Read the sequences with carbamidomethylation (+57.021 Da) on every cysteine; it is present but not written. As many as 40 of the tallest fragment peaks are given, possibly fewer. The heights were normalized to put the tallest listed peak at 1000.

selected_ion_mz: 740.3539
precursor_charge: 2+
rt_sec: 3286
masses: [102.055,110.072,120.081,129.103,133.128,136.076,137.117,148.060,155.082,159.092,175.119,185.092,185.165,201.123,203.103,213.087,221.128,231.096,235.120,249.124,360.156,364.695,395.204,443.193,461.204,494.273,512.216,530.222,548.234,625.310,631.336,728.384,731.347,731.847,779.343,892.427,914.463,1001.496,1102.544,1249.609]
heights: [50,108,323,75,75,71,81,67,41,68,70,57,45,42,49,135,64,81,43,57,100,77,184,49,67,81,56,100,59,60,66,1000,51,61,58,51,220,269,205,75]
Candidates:
#1 ETFTSWPHVGYR, firm
Precursor error: -0.7 ppm; Share of listed intensity explained: 82%; Backbone bonds with an ion: 9 of 11
Matched peaks:
  102.055 a1
  110.072 immonium H
  120.081 immonium F
  136.076 immonium Y
  159.092 immonium W
  175.119 y1
  203.103 a2
  213.087 b2-H2O
  221.128 internal TF-CO
  231.096 b2
  235.120 internal PH
  249.124 internal TF
  360.156 b3-H2O
  364.695 y6++
  395.204 y3
  461.204 b4-H2O
  494.273 y4
  548.234 b5-H2O
  625.310 y10++
  631.336 y5
  728.384 y6
  731.347 precursor-H2O++
  731.847 precursor-NH3++
  914.463 y7
  1001.496 y8
  1102.544 y9
  1249.609 y10

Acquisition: This sample is of Homo sapiens origin. Recorded for this sample: extract: whole proteome; method: triplex SILAC (light/medium/heavy), basic reversed-phase fractionation, Q Exactive; silac mix: light DMSO, medium lenalidomide 1 uM, heavy lenalidomide 10 uM; fraction: 10. The proteins underwent trypsin digestion. Acquired with HCD fragmentation.